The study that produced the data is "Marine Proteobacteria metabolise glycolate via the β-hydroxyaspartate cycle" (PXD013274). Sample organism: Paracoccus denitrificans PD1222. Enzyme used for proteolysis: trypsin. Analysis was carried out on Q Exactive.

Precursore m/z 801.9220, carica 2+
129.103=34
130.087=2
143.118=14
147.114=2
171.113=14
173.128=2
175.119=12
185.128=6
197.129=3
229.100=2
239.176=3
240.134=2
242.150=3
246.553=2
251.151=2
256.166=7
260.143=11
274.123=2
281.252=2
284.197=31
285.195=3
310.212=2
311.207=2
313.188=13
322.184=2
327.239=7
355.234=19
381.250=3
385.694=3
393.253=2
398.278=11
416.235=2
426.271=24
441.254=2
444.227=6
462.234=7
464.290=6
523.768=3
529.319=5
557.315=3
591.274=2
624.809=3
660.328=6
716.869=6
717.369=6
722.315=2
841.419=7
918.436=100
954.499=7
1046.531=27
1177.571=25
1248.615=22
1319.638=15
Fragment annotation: {"a2+": 143.118, "b2+": 171.113, "y1+": 175.119, "LA internal": 185.128, "PV internal": 197.129, "LAA internal": 256.166, "MK internal": 260.143, "AAM internal": 274.123, "b3+": 284.197, "a4+": 327.239, "b4+": 355.234, "a5+": 398.278, "b5+": 426.271, "y4+": 462.234, "y9++": 523.768, "a6+": 529.319, "b6+": 557.315, "y5+": 591.274, "y11++": 624.809, "y12++": 660.328, "y13++": 716.869, "y13++ isotope": 717.369, "y6+": 722.315, "y8+": 918.436, "y9+": 1046.531, "y10+": 1177.571, "y11+": 1248.615, "y12+": 1319.638}
Proposed peptide: GILAAMKPVMEASER
ID confidence: near certain, 99%
Modified residues: none
Elemental formula: C68H119N19O21S2
Monoisotopic mass: 1601.8269 Da
Mass error: +1.6 ppm
Protein: DSBA oxidoreductase (Pden_0952, A1B0L9)
Position in protein: 74-88
Neutral mass: 1601.829 Da
Order taken from the database: G1-I2, P8-V9, A12-E14